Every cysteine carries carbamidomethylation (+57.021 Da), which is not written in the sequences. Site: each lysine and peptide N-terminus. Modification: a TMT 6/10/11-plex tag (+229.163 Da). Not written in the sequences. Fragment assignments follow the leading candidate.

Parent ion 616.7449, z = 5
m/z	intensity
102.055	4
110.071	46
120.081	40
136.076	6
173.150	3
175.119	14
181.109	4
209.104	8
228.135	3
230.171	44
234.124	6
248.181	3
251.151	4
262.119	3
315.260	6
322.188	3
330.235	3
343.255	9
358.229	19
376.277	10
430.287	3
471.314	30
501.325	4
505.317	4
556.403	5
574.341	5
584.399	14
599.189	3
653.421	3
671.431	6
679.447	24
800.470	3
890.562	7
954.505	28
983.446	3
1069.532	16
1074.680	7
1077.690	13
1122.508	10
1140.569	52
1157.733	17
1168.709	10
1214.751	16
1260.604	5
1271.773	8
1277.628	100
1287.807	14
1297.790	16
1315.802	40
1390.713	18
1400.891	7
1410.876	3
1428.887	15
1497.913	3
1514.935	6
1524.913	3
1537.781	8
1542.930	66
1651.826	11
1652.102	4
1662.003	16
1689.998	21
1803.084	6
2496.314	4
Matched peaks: 175.119 (y1 +R); 322.188 (y2 +F); 679.447 (y3 +K); 954.505 (y5 +CD); 1069.532 (y6 +D); 1140.569 (y7 +A); 1277.628 (y8 +H); 1390.713 (y9 +L); 1537.781 (y10 +F); 1651.826 (y11 +N); 2496.314 (y17); 358.229 (b1 +Q); 471.314 (b2 +L); 584.399 (b3 +I); 671.431 (b4 +S); 800.470 (b5 +E); 1157.733 (b6 +K); 1214.751 (b7 +G); 1315.802 (b8 +T); 1428.887 (b9 +I); 1542.930 (b10 +N); 1689.998 (b11 +F); 1803.084 (b12 +L); 1260.604 (y8-NH3); 653.421 (b4-H2O); 1297.790 (b8-H2O); 1410.876 (b9-H2O); 1524.913 (b10-H2O); 330.235 (a1); 556.403 (a3); 1287.807 (a8); 1400.891 (a9); 1514.935 (a10); 1662.003 (a11); 181.109 (HA-CO internal); 209.104 (HA internal); 228.135 (IN internal); 234.124 (NF-CO internal); 251.151 (LH internal); 262.119 (NF internal); 574.341 (SEK internal); 102.055 (immonium E); 110.071 (immonium H); 120.081 (immonium F); 230.171 (intact tag)
Best hit: QLISEKGTINFLHADCDKFR - 99%
Formula: C129[13C]12H226N33[15N]3O38S | Calculated monoisotopic mass: 3078.6893 Da | Mass error: -0.4 ppm | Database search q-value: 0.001 | Protein match: Endoplasmic reticulum resident protein 44 (ERP44, Q9BS26) | Observed mass: 3078.688 Da | Stretches of unproven order: C16-D17

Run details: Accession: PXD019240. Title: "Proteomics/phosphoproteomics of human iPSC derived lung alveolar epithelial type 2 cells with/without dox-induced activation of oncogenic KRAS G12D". Species: Homo sapiens. Experimental condition: strain: iPSC line with NKX2-1 GFP and SFTPC tdTomato reporters; material: iPSC-derived alveolar epithelial type 2 cells; genotype: doxycycline-inducible KRAS G12D in AAVS1; extract: whole proteome; tmt mix: doxycycline vs vehicle. Protease: trypsin. The measurements were made on Q Exactive HF-X. Processing: isotope clusters collapsed and converted to charge 1; other peaks left as measured.